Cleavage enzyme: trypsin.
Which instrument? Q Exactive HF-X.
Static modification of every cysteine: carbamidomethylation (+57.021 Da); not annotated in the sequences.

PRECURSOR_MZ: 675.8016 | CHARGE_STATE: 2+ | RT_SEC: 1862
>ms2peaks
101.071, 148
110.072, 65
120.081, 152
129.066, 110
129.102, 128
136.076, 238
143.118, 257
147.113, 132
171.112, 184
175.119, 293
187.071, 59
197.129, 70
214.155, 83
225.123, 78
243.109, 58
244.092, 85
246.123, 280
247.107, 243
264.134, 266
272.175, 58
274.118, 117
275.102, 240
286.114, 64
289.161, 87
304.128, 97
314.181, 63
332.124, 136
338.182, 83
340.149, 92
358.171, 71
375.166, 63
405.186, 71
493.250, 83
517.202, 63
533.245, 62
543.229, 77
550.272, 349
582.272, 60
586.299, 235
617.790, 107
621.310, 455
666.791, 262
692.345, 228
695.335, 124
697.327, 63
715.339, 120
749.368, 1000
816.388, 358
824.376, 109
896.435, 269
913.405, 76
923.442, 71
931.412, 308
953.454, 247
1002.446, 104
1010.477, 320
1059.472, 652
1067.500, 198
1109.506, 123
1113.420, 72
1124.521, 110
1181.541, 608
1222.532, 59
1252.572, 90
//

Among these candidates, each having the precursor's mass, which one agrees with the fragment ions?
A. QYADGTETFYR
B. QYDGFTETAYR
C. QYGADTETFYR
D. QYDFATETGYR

The answer is C.

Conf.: 99%
Peak assignments:
m/z 101.07: a1
m/z 120.08: imm(F)
m/z 136.08: imm(Y)
m/z 175.12: y1
m/z 244.09: GAD internal
m/z 264.13: a2
m/z 274.12: b2-H2O
m/z 275.10: b2-NH3
m/z 332.12: b3-NH3
m/z 338.18: y2
m/z 358.17: y5++
m/z 517.20: b5-H2O
m/z 586.30: y4
m/z 666.79: precursor-H2O++
m/z 697.33: y5-H2O
m/z 715.34: y5
m/z 816.39: y6
m/z 913.41: y7-H2O
m/z 931.41: y7
m/z 1002.45: y8
m/z 1059.47: y9
m/z 1222.53: y10
Likely also present: QLDAVESQDFAK [z=2] - y1 147.11, y6 695.34, y7 824.38, y8 923.44, y10 1109.51